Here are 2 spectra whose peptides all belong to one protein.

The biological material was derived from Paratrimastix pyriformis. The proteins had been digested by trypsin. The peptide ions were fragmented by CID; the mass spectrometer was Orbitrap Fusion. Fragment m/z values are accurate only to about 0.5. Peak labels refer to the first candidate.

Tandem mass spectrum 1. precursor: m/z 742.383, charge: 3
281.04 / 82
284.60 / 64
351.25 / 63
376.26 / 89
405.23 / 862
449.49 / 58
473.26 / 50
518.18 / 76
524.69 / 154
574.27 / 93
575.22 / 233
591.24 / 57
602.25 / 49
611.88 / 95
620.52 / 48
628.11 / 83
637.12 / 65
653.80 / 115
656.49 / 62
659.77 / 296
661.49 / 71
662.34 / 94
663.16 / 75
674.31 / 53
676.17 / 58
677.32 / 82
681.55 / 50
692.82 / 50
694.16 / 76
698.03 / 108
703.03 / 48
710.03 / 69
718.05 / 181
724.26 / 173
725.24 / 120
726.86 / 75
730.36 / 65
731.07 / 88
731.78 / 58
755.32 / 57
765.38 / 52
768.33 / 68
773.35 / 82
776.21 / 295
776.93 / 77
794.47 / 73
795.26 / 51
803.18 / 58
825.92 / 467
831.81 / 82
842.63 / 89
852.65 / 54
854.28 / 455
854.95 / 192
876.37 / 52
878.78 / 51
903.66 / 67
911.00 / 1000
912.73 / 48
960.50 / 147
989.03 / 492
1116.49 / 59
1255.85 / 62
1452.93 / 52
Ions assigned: [(405.23, "y3"), (518.18, "y4"), (575.22, "y5"), (611.88, "b9²⁺"), (653.80, "b10-H2O²⁺ or b10-NH3²⁺"), (662.34, "b10²⁺"), (674.31, "y6"), (718.05, "b11-H2O²⁺"), (726.86, "b11²⁺"), (755.32, "y7-H2O"), (773.35, "y7"), (776.21, "b5 or b12²⁺"), (825.92, "b13²⁺"), (854.28, "b14²⁺"), (911.00, "b15²⁺"), (989.03, "b16²⁺"), (1116.49, "y10")]
Peptide matches:
1) [TMT6plex]-ETANMVSFLTEVVGIRDD: very high

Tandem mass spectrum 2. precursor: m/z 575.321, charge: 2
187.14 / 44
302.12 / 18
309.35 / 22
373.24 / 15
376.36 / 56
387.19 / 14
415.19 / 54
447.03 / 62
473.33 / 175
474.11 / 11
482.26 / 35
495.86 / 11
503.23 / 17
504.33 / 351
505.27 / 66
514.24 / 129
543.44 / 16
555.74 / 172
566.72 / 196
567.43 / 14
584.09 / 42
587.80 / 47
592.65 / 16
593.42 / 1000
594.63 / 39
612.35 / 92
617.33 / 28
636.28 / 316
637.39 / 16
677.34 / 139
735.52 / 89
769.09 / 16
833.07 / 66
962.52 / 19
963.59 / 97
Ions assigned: [(187.14, "b2"), (302.12, "b3"), (376.36, "y1"), (415.19, "b4"), (473.33, "y2"), (482.26, "y6²⁺"), (514.24, "b5"), (636.28, "y3"), (637.39, "y3+i"), (677.34, "b6"), (735.52, "y4"), (963.59, "y6")]
Peptide matches:
1) DADIVYPK[TMT6plex]: very high

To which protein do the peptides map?
ornithine carbamoyltransferase (PAPYR_676, M4QW99).

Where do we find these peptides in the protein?
ETANMVSFLTEVVGIRDD (122-139), DADIVYPK (278-285).

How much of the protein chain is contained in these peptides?
6% of the protein: 26 of 412 residues.